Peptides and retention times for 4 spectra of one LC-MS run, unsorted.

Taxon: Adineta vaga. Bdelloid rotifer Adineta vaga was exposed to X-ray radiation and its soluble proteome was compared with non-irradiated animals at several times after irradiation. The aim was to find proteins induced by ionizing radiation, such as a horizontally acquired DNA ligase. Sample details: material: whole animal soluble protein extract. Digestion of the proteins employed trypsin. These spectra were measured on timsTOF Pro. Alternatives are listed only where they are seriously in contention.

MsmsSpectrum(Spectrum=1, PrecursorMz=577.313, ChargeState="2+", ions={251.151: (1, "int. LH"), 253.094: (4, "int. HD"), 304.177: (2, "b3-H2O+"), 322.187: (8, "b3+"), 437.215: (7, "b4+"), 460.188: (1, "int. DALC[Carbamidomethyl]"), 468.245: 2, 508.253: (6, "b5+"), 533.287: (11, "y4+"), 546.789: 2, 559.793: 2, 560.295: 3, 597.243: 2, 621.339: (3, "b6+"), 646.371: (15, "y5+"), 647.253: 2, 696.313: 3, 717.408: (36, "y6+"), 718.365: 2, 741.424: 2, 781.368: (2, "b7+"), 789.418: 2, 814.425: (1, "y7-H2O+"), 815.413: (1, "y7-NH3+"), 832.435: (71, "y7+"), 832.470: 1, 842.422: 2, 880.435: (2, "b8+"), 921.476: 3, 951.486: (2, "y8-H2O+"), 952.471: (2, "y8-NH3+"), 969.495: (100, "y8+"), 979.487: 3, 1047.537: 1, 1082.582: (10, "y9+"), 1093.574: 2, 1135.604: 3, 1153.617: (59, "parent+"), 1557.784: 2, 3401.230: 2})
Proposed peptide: ALHDALC[Carbamidomethyl]VVR
Estimated confidence: near certain
Retention time: 30.8 min

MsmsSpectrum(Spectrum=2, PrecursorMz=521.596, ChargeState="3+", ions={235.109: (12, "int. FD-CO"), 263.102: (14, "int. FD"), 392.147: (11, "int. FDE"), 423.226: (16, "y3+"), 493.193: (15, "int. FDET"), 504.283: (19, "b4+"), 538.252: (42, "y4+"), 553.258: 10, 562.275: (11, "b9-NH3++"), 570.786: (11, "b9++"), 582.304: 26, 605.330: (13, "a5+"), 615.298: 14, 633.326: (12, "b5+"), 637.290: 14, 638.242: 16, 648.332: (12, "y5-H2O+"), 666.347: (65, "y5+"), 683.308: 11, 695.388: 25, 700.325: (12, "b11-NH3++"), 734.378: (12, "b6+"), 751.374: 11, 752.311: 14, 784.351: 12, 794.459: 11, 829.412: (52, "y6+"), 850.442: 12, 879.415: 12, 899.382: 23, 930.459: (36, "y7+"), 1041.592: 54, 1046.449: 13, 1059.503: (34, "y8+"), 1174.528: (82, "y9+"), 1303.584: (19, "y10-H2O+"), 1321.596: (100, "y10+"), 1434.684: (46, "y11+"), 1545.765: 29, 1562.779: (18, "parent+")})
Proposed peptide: KIFDETYKDFEK
Estimated confidence: near certain
Retention time: 38.3 min

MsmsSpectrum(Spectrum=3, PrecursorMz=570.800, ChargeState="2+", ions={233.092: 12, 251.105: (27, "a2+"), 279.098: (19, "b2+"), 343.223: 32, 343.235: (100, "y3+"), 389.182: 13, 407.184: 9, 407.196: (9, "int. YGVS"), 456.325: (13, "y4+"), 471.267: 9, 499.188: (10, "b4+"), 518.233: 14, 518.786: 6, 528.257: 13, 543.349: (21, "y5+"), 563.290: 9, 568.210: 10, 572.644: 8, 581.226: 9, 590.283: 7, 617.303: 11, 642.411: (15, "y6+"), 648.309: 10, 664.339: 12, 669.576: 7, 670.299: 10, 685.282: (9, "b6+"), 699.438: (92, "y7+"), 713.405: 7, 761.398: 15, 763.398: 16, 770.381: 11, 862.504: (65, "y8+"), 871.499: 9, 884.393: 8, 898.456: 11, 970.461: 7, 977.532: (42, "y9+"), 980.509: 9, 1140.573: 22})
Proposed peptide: YDYGVSIPVK
Estimated confidence: near certain
Retention time: 49.9 min

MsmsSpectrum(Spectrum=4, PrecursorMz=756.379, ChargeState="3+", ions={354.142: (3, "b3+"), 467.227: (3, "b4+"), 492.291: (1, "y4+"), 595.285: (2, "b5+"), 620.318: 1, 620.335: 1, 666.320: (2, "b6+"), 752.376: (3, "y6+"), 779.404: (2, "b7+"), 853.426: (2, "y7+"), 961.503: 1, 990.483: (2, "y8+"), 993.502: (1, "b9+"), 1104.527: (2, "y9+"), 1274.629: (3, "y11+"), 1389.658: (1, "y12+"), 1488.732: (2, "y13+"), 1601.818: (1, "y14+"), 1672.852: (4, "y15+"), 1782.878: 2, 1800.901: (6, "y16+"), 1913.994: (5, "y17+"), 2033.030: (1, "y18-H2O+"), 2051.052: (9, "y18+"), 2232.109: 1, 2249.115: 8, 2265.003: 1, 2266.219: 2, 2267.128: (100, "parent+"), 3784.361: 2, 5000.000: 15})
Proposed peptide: SEHIQAIVDGLNHTMEFGLR
Estimated confidence: near certain
Retention time: 72.3 min